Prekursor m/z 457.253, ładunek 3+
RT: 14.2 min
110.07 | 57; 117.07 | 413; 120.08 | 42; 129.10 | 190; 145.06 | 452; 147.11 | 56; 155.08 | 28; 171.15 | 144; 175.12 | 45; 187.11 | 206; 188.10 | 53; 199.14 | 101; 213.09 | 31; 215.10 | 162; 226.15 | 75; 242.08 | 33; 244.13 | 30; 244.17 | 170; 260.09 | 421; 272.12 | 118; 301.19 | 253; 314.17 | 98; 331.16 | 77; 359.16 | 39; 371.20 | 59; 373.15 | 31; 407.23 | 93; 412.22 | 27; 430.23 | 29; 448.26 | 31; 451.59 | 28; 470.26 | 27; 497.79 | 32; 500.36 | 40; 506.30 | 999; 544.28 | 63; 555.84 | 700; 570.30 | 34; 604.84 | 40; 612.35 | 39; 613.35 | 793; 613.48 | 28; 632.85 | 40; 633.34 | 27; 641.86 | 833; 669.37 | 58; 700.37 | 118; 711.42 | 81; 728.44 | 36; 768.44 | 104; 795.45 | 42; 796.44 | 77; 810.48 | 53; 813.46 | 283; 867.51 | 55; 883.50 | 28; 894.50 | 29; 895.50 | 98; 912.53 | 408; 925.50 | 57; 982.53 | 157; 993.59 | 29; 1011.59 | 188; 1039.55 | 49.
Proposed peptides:
1. SGDVVVIRNEGPK (confidence 99%)
Molecular formula: C58H100N18O20 | Calculated monoisotopic mass: 1368.7361 Da | Explained intensity: 86% | Taxon: Akkermansia muciniphila | Observed mass: 1368.737 Da | Order not shown by the fragments: none
Labelled peaks:
110.07 | 57 = ?; 117.07 | 413 = a2; 120.08 | 42 = ?; 129.10 | 190 = y1-18; 145.06 | 452 = b2; 147.11 | 56 = y1; 155.08 | 28 = int GP; 171.15 | 144 = int VV-28; 175.12 | 45 = ?; 187.11 | 206 = int DV-28; 188.10 | 53 = ?; 199.14 | 101 = int VV; 213.09 | 31 = ?; 215.10 | 162 = int DV; 226.15 | 75 = y2-18; 242.08 | 33 = b3-18; 244.13 | 30 = ?; 244.17 | 170 = y2; 260.09 | 421 = b3; 272.12 | 118 = int GDV; 301.19 | 253 = y3; 314.17 | 98 = int DVV; 331.16 | 77 = a4; 359.16 | 39 = b4; 371.20 | 59 = ?; 373.15 | 31 = ?; 407.23 | 93 = y7(2+); 412.22 | 27 = y4-18; 430.23 | 29 = y4; 448.26 | 31 = y8-17(2+); 451.59 | 28 = ?; 470.26 | 27 = ?; 497.79 | 32 = y9-17(2+); 500.36 | 40 = ?; 506.30 | 999 = y9(2+); 544.28 | 63 = y5; 555.84 | 700 = y10(2+); 570.30 | 34 = ?; 604.84 | 40 = y11-17(2+); 612.35 | 39 = ?; 613.35 | 793 = y11(2+); 613.48 | 28 = ?; 632.85 | 40 = y12-18(2+); 633.34 | 27 = y12-17(2+); 641.86 | 833 = y12(2+); 669.37 | 58 = ?; 700.37 | 118 = y6; 711.42 | 81 = ?; 728.44 | 36 = ?; 768.44 | 104 = ?; 795.45 | 42 = y7-18; 796.44 | 77 = y7-17; 810.48 | 53 = ?; 813.46 | 283 = y7; 867.51 | 55 = ?; 883.50 | 28 = ?; 894.50 | 29 = ?; 895.50 | 98 = y8-17; 912.53 | 408 = y8; 925.50 | 57 = ?; 982.53 | 157 = ?; 993.59 | 29 = y9-18; 1011.59 | 188 = y9; 1039.55 | 49 = ?.

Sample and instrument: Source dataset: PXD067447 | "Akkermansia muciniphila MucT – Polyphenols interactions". Taxonomy: Akkermansia muciniphila ATCC BAA-835. Experimental condition: strain: MucT (ATCC BAA-835); material: cells; medium: basal medium; treatment: vehicle control; time: 12 h. The proteins were cleaved with trypsin. Measured on Orbitrap Exploris 480 (HCD).